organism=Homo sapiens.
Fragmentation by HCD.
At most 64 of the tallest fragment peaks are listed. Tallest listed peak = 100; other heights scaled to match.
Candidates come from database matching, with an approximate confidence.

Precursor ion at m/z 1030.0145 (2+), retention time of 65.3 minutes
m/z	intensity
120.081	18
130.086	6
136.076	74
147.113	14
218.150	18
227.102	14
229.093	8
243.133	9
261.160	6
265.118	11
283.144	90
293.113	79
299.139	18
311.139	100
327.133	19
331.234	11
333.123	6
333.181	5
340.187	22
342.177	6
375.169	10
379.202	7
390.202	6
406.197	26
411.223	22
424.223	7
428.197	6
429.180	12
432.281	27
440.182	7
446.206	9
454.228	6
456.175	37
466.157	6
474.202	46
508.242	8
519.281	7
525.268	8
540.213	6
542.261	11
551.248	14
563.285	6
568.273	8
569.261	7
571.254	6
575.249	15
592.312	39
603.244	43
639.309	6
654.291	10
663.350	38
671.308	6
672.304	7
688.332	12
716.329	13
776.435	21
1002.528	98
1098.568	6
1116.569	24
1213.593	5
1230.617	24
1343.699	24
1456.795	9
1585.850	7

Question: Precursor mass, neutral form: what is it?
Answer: The value is 2058.014 Da, the product of (m/z − 1.00728) and 2.

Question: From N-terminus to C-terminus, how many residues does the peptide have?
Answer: The peptide is 17 residues long.

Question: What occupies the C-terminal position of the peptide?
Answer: K = lysine.

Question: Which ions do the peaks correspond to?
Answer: 120.081 [imm F] | 130.086 [y1-NH3+] | 136.076 [imm Y] | 147.113 [y1+] | 218.150 [y2+] | 227.102 [int. PE] | 229.093 [int. NN] | 243.133 [int. EI] | 265.118 [int. YE-CO] | 283.144 [a2+] | 293.113 [int. YE] | 299.139 [int. YY-CO] | 311.139 [b2+] | 327.133 [int. YY] | 331.234 [y3+] | 333.123 [int. AC[+57.0215]T] | 340.187 [int. PEL] | 342.177 [int. LNN] | 375.169 [int. C[+57.0215]TL] | 406.197 [int. YEI] | 411.223 [int. PELA] | 432.281 [y4+] | 446.206 [a3+] | 454.228 [int. NPEL] | 456.175 [int. YYE] | 474.202 [b3+] | 519.281 [int. YEIL] | 569.261 [int. YYEI] | 571.254 [int. PELAC[+57.0215]] | 575.249 [a4+] | 592.312 [y5+] | 603.244 [b4+] | 663.350 [y6+] | 672.304 [int. PELAC[+57.0215]T] | 688.332 [a5+] | 716.329 [b5+] | 776.435 [y7+] | 1002.528 [y9+] | 1098.568 [y10-H2O+] | 1116.569 [y10+] | 1213.593 [y11-NH3+] | 1230.617 [y11+] | 1343.699 [y12+] | 1456.795 [y13+]

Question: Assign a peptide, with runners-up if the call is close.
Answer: FYYEILNNPELAC[+57.0215]TLAK
Chance of being right: 99%
Other contenders: none found

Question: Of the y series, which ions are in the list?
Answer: y1, y2, y3, y4, y5, y6, y7, y9, y10, y11, y12 and y13.

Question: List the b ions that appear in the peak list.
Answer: b2, b3, b4 and b5.

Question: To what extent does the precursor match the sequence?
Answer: Using the theoretical m/z of 1030.0139, one obtains an error of +0.6 ppm.

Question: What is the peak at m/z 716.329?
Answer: The annotation at m/z 716.329 is b5+, which stands for the first 5 residues (FYYEI), charge 1+.